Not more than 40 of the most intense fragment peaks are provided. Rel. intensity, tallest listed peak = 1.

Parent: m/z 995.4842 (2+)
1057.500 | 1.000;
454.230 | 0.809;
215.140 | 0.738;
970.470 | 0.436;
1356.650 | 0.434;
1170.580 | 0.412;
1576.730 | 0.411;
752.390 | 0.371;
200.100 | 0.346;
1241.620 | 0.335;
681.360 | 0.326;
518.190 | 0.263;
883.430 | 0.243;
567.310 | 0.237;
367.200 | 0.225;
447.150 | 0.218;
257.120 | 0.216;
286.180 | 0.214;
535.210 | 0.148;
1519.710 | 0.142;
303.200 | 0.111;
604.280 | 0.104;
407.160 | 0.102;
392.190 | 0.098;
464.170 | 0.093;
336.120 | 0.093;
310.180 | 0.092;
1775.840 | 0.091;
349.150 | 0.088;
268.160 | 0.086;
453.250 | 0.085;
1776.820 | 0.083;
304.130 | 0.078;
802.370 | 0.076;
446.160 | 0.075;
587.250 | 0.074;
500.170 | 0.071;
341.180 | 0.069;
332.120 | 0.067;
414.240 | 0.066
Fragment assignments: b2 215.140, b3 286.180, y2 310.180, internal-GYD 336.120, internal-QGY 349.150, y3 367.200, internal-GYDA 407.160, b4 414.240, b5-18 453.250, y4 454.230, y5 567.310, y6 681.360, y7 752.390, b8-18 802.370, y8 883.430, y9 970.470, y10 1057.500, y11 1170.580, y12 1241.620, y13 1356.650, y14 1519.710, y15 1576.730, y17 1775.840
Call: TIAQGYDALSSMANISGYK (0.99)
Modified residues: none
Mass error: +1.3 ppm
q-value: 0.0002
Protein match: proton-translocating NAD(P)(+) transhydrogenase (Nnt, A0A8I6A0P0)
Position in protein: 239-257

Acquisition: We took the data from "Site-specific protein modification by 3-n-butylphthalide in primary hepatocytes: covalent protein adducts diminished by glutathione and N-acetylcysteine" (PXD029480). organism=Rattus norvegicus. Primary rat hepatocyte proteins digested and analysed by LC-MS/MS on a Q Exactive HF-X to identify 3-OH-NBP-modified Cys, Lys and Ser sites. Digestion enzyme: trypsin. Recorded on Q Exactive HF-X.